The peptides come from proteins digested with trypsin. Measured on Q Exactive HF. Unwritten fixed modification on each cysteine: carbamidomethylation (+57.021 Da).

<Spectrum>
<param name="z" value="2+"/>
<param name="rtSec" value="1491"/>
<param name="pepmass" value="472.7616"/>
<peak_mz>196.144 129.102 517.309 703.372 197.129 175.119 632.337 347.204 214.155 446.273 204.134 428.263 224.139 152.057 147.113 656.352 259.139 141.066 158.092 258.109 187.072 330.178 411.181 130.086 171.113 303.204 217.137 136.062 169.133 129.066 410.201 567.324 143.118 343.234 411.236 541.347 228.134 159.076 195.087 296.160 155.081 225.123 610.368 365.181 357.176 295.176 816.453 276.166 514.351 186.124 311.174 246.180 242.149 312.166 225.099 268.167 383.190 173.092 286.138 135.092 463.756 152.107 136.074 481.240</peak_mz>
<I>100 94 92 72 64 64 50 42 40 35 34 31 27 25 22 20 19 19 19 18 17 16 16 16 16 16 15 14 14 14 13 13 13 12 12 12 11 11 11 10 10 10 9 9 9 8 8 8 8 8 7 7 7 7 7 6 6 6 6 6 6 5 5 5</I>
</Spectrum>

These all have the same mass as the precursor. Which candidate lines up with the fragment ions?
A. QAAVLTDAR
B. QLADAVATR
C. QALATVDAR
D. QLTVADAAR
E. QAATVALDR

B - QLADAVATR.

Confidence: very strong, 99%
Annotated peaks:
internal AV-CO	143.118
internal AT-H2O	155.081
y1-NH3	158.092
internal AD-CO	159.076
internal AV	171.113
internal AT	173.092
y1	175.119
internal AD	187.072
a2	214.155
b2-H2O	224.139
b2-NH3	225.123
b2	242.149
internal ADA	258.109
y2-NH3	259.139
y2	276.166
internal DAV	286.138
b3-H2O	295.176
b3-NH3	296.160
y3-NH3	330.178
y3	347.204
internal ADAV	357.176
b4-H2O	410.201
y4-H2O	428.263
y4	446.273
precursor-H2O 2+	463.756
b5-H2O	481.240
y5	517.309
y6	632.337
y7	703.372
y8	816.453